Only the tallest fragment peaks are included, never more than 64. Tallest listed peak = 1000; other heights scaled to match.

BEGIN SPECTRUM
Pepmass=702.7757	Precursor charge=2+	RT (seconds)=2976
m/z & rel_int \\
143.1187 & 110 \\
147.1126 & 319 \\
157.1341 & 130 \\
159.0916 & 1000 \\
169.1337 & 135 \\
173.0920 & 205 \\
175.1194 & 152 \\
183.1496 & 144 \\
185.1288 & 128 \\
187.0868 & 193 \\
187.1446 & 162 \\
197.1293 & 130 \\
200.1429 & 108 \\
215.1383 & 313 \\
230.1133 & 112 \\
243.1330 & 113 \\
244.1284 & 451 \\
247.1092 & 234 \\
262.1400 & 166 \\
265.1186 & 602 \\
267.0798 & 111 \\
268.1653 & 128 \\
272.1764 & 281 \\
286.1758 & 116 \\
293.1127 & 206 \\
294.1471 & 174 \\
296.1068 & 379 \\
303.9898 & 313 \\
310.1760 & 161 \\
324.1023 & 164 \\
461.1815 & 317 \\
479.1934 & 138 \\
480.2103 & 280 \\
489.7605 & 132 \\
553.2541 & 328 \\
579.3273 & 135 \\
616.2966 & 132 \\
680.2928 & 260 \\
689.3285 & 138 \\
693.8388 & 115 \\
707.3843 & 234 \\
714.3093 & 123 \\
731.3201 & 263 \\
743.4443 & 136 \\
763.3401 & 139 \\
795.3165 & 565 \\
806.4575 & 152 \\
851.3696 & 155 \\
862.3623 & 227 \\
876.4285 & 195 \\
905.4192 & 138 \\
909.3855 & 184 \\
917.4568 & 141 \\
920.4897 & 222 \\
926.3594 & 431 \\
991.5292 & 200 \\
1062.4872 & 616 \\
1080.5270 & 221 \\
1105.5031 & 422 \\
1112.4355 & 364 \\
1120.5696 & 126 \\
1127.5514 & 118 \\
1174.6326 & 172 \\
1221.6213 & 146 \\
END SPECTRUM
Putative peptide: EYWMDAEGEM[Oxidation]K (99%)
Modified residues: oxidation on M10; Molecular formula: C60H85N13O22S2; Error: -0.4 ppm; Backbone bonds with an ion: 7 of 10; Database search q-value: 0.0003; Order taken from the database: E1-Y2, A6-E7, G8-E9
Peak identities: 147.11 y1 | 294.15 y2 | 480.21 y4 | 680.29 y6 | 795.32 y7 | 926.36 y8 | 1112.44 y9 | 293.11 b2 | 479.19 b3 | 616.30 y6-CH4SO | 731.32 y7-CH4SO | 862.36 y8-CH4SO | 461.18 b3-H2O | 265.12 a2 | 159.09 imm W

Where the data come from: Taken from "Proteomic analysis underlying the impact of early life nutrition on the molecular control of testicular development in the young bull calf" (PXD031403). Species of origin: Bos taurus. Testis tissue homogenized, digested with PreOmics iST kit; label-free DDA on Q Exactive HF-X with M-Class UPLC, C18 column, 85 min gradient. Sample details: material: testes parenchyma. Digestion: trypsin. Tandem mass spectra were obtained by HCD.